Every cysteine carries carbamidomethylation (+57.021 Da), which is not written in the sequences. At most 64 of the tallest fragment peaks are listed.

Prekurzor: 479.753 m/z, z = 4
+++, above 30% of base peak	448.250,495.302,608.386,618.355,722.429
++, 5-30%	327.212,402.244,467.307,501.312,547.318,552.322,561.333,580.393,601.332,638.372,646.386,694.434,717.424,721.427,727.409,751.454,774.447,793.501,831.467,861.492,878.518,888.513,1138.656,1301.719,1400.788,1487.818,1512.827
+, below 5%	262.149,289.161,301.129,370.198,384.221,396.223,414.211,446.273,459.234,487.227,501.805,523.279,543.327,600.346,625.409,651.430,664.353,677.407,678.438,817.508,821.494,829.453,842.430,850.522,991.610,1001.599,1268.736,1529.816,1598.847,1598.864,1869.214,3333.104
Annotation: [(289.161, "y3 +GGR"), (402.244, "y4 +L"), (501.312, "y5 +V"), (638.372, "y6 +H"), (751.454, "y7 +L"), (888.513, "y8 +H"), (1001.599, "y9 +I"), (1138.656, "y10 +H"), (1301.719, "y11 +Y"), (1400.788, "y12 +V"), (1487.818, "y13 +S"), (1598.847, "y14-NH3")]
First choice: ADGGQSVYHIHLHVLGGR
Certainty: firm, 99%
Alternatives: nothing close
Share of listed intensity explained: 18%
Bond coverage: 11 of 17
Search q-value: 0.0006
Protein's organism: Mus musculus
Termini: one end was not made by the enzyme
Residues whose order the peaks leave open: A1-Q5, G16-R18

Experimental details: The biological source of the sample is Mus musculus. Conditions of this sample: treatment: proximity-dependent biotinylation of Lima1 interactors; extract: anti-biotin antibody enrichment of biotinylated peptides. enzyme=trypsin. The instrument used was timsTOF Pro. Processing: isotope clusters collapsed and converted to charge 1; other peaks left as measured.